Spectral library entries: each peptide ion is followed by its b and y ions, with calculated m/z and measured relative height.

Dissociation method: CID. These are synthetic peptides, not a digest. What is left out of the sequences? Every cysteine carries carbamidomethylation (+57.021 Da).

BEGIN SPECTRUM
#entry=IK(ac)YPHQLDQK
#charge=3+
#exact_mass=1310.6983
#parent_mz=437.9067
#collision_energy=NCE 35
mz,int,annotation
147.113,1,y(1)
275.171,21,y(2)
284.197,16,b(2)
341.190,8,b(5)++
384.704,15,y(6)++
390.198,1,y(3)
405.219,9,b(6)++
447.260,3,b(3)
461.761,2,b(7)++
503.282,5,y(4)
514.762,20,y(8)++
519.274,100,b(8)++
583.304,2,b(9)++
599.814,21,y(9)++
631.341,5,y(5)
681.372,4,b(5)
865.453,2,y(7)
END SPECTRUM

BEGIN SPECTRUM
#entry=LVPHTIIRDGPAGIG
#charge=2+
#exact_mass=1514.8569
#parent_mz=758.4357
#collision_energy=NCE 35
mz,int,annotation
471.256,2,y(6)
586.283,2,y(7)
603.833,3,y(12)++
635.867,3,b(12)++
652.359,100,y(13)++
661.403,2,b(6)
664.378,5,b(13)++
701.894,2,y(14)++
720.920,10,b(14)++
742.384,3,y(8)
855.468,5,y(9)
930.588,1,b(8)
968.552,3,y(10)
1045.615,2,b(9)
1069.600,7,y(11)
1303.712,2,y(13)
END SPECTRUM

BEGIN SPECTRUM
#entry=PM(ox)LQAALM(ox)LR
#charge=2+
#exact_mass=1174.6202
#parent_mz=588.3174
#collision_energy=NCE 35
mz,int,annotation
175.119,3,y(1)
245.095,39,b(2)
288.203,7,y(2)
358.180,22,b(3)
435.238,17,y(3)
466.273,3,y(8)++
486.238,23,b(4)
539.791,11,y(9)++
548.323,30,y(4)
619.360,37,y(5)
628.312,10,b(6)
690.397,54,y(6)
741.396,7,b(7)
818.455,57,y(7)
888.432,4,b(8)
931.539,100,y(8)
1001.516,5,b(9)
1078.575,5,y(9)
END SPECTRUM

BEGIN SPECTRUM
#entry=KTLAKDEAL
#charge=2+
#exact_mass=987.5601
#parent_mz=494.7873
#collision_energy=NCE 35
mz,int,annotation
203.139,6,y(2)
230.150,6,b(2)
288.155,14,y(5)++
329.200,5,b(6)++
332.182,2,y(3)
343.234,6,b(3)
380.216,3,y(7)++
393.721,9,b(7)++
414.271,19,b(4)
429.240,45,b(8)++
430.740,9,y(8)++
447.209,5,y(4)
542.366,12,b(5)
575.304,14,y(5)
646.341,27,y(6)
657.393,6,b(6)
759.425,52,y(7)
786.436,11,b(7)
857.473,8,b(8)
860.472,100,y(8)
END SPECTRUM